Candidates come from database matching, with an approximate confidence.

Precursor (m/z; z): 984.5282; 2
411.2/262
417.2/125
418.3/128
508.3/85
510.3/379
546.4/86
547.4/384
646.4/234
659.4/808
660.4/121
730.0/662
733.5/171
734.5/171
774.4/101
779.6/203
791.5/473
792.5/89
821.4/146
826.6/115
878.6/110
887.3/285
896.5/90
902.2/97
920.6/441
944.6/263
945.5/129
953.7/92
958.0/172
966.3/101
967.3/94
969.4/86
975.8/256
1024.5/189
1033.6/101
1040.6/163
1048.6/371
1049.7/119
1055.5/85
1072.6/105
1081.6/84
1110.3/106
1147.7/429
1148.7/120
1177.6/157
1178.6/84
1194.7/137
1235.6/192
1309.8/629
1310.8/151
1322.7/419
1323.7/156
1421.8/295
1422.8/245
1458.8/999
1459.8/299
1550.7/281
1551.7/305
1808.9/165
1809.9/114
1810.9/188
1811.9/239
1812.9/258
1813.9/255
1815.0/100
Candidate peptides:
- [+304.2071]-LEVSYQGLDIENQR, probability 99%
Modified residues: a TMTpro tag on the N-terminus; Theoretical neutral mass: 1967.0285 Da; Precursor error: +6.8 ppm; Cleavages seen: 11 of 13; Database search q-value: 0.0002; Organism: Homo sapiens; Order not shown by the fragments: N12-R14
Fragment matches: {"y(3)": 417.2, "b(1)": 418.3, "y(4)": 546.4, "b(2)": 547.4, "b(3)": 646.4, "y(5)": 659.4, "y(5) iso1": 660.4, "b(4)": 733.5, "y(6)": 774.4, "b(5)-H2O": 878.6, "b(5)": 896.5, "y(8)": 944.6, "y(8) iso1": 945.5, "p-H2O^2": 975.8, "b(6)": 1024.5, "y(9)-NH3": 1055.5, "y(9)": 1072.6, "b(7)": 1081.6, "b(8)": 1194.7, "y(10)": 1235.6, "b(9)": 1309.8, "b(9) iso1": 1310.8, "y(11)": 1322.7, "y(11) iso1": 1323.7, "y(12)": 1421.8, "b(10)": 1422.8, "y(13)": 1550.7, "b(11)": 1551.7}

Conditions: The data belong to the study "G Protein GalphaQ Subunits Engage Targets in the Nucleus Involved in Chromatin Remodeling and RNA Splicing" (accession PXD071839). This one is from Homo sapiens. Recorded for this sample: strain: HEK293A; material: cells; extract: streptavidin pulldown of biotinylated proteins; multiplexed conditions: Galphaq(Q209L)-TurboID, Galphaq(wild type)-TurboID, TurboID-CaaX control. Digestion enzyme: trypsin. Instrument and fragmentation method: Orbitrap Fusion, CID. Low-resolution MS/MS; allow 0.5 m/z on fragment masses.